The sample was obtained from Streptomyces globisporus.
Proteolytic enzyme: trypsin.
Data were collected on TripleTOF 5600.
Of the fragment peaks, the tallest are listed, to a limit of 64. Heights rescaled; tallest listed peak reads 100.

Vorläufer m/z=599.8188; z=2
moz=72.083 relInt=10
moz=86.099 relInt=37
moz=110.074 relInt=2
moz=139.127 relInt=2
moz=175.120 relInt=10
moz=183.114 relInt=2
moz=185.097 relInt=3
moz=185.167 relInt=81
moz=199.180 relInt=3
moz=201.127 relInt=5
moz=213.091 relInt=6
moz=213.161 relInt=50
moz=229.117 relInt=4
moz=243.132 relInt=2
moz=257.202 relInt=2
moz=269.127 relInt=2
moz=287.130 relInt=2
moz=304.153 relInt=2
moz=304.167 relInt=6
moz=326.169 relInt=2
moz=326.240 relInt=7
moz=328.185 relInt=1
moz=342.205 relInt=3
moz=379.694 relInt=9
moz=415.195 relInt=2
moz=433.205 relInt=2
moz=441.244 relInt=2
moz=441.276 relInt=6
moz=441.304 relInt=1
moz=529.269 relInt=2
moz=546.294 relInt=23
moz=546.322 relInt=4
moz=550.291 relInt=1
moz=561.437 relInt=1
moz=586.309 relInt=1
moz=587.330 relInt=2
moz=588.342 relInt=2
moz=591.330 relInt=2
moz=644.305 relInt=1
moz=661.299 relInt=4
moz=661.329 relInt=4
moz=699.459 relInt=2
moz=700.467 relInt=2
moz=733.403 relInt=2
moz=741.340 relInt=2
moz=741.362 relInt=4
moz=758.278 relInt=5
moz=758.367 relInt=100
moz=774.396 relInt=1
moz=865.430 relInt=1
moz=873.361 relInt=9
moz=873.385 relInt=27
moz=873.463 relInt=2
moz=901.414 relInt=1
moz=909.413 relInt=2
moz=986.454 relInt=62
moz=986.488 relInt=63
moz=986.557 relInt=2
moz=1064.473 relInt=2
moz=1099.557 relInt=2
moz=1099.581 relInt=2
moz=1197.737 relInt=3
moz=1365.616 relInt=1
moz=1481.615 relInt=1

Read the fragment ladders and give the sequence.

The precursor m/z of 599.8188 at charge 2+ translates to a neutral mass of 1197.623 Da.

y series from the C-terminal end, starting value H2O + H+ (19.018):
y1 175.120: +156.102 = R
y2 304.167: +129.047 = E
y3 433.205: +129.038 = E
y4 546.294: +113.089 = L/I
y5 661.329: +115.035 = D
y6 758.367: +97.038 = P
y7 873.385: +115.018 = D
y8 986.488: +113.103 = L/I
y9 1099.557: +113.069 = L/I
Step from the last y ion to MH+: 99.07 = V

b ions in order from the N-terminus, measured from a proton (1.007):
b2 213.161: +212.154 = tentatively L/I + V, order unknown
b3 326.240: +113.079 = L/I
b4 441.276: +115.036 = D

The peptide comes out as VILDPDLEER, calculated mass 1197.624 Da. The mass differences alone cannot distinguish L from I.

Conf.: high, 99%
Peak identities: 758.367 y6, 185.167 a2, 986.488 y8, 213.161 b2, 86.099 immonium L/I, 873.385 y7, 546.294 y4, 175.120 y1, 72.083 immonium V, 379.694 y6^2, 326.240 b3, 441.276 b4, 304.167 y2, 661.329 y5, 342.205 internal ILD, 1099.557 y9, 741.340 y6-NH3, 433.205 y3, 415.195 y3-H2O, 287.130 y2-NH3, 529.269 y4-NH3, 550.291 y9^2, 644.305 y5-NH3